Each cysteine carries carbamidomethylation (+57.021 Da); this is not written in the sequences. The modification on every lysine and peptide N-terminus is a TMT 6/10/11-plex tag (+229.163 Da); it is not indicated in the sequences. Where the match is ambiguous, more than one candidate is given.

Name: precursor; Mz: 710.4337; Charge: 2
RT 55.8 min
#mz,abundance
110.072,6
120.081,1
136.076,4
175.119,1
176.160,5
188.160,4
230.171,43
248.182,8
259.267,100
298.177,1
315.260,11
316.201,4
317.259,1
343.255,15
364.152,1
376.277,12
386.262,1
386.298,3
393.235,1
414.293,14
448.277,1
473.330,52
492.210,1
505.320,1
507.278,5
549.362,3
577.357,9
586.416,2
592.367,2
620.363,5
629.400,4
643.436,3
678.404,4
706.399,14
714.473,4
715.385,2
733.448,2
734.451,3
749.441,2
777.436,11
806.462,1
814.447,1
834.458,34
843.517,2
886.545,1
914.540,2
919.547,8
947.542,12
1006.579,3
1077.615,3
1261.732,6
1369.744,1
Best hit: LAYEAGIPK, firm, 99%
Theoretical neutral mass: 1418.8539 Da
Share of listed intensity explained: 61%
Protein: Succinate-semialdehyde dehydrogenase [NADP(+)] (gabD, P94428)
Taxon: Bacillus subtilis
Order not shown by the fragments: none
Assigned peaks: 136.076: immonium Y, 230.171: cleaved tag, 315.260: a1, 343.255: b1, 364.152: int AYE, 376.277: y1, 386.298: a2, 414.293: b2, 473.330: y2, 549.362: a3, 577.357: b3, 586.416: y3, 643.436: y4, 678.404: a4, 706.399: b4, 714.473: y5, 749.441: a5, 777.436: b5, 806.462: a6, 834.458: b6, 843.517: y6, 919.547: a7, 947.542: b7, 1006.579: y7, 1077.615: y8

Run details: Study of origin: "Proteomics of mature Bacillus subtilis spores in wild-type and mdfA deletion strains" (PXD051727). The sample analysed here came from Bacillus subtilis PY79. The sample: strain: PY79; material: mature spores; extract: high pH reversed-phase peptide fraction; fraction: 4. Enzyme used for proteolysis: trypsin. The mass spectrometer used for acquisition was Orbitrap Fusion.